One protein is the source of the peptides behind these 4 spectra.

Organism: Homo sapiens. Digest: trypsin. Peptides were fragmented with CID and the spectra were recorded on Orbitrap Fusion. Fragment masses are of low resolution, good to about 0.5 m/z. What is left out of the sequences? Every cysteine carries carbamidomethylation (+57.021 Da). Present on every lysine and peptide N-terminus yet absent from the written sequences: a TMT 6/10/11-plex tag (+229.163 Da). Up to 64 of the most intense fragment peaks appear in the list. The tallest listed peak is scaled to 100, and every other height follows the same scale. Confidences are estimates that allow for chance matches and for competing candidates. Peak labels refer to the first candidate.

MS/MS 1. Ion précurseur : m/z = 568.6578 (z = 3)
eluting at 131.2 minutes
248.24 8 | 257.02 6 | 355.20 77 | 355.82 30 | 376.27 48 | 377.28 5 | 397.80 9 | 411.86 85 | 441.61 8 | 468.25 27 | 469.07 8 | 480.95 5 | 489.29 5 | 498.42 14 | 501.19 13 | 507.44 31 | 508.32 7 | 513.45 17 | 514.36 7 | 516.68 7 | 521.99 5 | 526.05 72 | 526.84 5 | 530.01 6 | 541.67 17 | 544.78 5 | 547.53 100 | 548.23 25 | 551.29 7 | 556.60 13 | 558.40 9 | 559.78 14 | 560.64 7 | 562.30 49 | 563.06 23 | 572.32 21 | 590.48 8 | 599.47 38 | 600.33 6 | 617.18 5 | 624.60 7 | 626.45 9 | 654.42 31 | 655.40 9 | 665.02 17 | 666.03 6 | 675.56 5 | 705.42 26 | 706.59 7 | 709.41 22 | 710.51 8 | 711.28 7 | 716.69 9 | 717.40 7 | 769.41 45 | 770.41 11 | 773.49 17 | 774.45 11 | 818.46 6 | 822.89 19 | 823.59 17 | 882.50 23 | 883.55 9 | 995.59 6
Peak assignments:
  376.27 y1
  507.44 y2
  654.42 y3
  769.41 y4
  882.50 y5
  995.59 y6
  498.42 y6^2+
  572.32 b4
  709.41 b5
  355.20 b5^2+
  411.86 b6^2+
  468.25 b7^2+
  526.05 b8^2+
  599.47 b9^2+
  665.02 b10^2+
  590.48 b9-18^2+
  377.28 y1 isotope
  508.32 y2 isotope
  655.40 y3 isotope
  710.51 b5 isotope
  770.41 y4 isotope
  883.55 y5 isotope
Rank 1: ASLAHLLDM[+15.9949]MK
Match confidence: very strong, 98%
Runners-up: none in contention

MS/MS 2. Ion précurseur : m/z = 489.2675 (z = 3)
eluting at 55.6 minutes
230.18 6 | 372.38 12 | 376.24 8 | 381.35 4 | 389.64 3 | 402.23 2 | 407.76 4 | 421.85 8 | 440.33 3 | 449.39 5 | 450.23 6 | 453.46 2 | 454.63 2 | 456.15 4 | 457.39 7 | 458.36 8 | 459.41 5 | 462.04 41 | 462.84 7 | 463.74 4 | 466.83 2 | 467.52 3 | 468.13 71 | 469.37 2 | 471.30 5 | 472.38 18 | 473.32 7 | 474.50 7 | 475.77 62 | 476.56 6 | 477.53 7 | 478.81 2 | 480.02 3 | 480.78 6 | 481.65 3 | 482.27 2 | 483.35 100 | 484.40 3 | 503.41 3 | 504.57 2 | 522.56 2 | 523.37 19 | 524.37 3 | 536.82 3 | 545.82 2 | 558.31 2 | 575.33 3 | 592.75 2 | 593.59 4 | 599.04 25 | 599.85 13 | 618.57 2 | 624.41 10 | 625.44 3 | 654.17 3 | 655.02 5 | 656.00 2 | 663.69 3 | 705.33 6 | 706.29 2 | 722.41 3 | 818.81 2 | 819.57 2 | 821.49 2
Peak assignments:
  376.24 y1
  523.37 y2
  624.41 y3
  558.31 b3
  705.33 b4
  472.38 b6^2+
  372.38 y4-18^2+
  483.35 prec-18^3+
  524.37 y2 isotope
  625.44 y3 isotope
  706.29 b4 isotope
Rank 1: QEAM[+15.9949]HTFK
Match confidence: strong, 95%
Runners-up: none in contention

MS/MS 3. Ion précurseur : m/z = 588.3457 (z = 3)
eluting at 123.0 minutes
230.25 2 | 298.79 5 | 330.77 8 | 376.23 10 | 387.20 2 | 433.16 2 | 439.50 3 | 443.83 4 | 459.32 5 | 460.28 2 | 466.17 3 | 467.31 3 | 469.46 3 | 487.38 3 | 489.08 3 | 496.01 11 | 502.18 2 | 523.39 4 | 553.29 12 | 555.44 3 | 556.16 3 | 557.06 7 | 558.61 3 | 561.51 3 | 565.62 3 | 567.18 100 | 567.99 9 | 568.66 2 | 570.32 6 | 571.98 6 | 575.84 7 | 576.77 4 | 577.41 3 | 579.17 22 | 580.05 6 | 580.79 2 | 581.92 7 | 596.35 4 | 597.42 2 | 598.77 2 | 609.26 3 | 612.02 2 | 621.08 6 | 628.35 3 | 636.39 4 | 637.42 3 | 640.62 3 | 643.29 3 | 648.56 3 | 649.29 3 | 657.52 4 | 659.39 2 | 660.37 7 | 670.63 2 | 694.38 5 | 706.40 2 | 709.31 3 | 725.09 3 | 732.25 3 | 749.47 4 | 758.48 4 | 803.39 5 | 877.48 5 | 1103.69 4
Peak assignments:
  376.23 y1
  523.39 y2
  660.37 y3
  443.83 y5^2+
  657.52 y9^2+
  636.39 b4
  749.47 b5
  877.48 b6
  496.01 b7^2+
  1103.69 b8
  694.38 b10^2+
Rank 1: YGSVIQLLHM[+15.9949]K
Match confidence: very strong, 99%
Runners-up: none in contention

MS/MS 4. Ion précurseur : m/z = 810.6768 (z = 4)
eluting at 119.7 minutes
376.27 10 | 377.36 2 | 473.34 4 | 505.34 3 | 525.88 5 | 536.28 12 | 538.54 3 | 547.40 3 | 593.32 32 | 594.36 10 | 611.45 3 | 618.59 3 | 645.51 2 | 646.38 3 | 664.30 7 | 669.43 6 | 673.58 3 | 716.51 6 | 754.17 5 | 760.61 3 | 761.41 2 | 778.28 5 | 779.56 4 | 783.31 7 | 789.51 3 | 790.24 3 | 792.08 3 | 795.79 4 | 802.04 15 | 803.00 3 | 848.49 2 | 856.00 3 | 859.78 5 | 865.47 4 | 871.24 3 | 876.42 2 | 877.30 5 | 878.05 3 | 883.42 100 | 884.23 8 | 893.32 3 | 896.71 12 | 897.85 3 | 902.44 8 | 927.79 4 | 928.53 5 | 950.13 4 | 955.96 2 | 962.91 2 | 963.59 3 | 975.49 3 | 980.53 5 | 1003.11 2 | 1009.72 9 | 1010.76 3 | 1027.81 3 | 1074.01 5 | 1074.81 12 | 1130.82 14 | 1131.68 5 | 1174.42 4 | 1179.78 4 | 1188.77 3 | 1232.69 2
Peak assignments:
  376.27 y1
  536.28 y2
  593.32 y3
  664.30 y4
  980.53 y7
  1003.11 y16^2+
  669.43 b4
  865.47 b6
  1009.72 b17^2+
  1130.82 b19^2+
  646.38 y4-18
  876.42 y6-17
  848.49 b6-17
  377.36 y1 isotope
  594.36 y3 isotope
Rank 1: VILNPVNAGQPLHASNYELSDNAGCK
Match confidence: very strong, 99%
Runners-up: none in contention

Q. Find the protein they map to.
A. Inositol 1,4,5-trisphosphate-gated calcium channel ITPR3 (ITPR3, Q14573).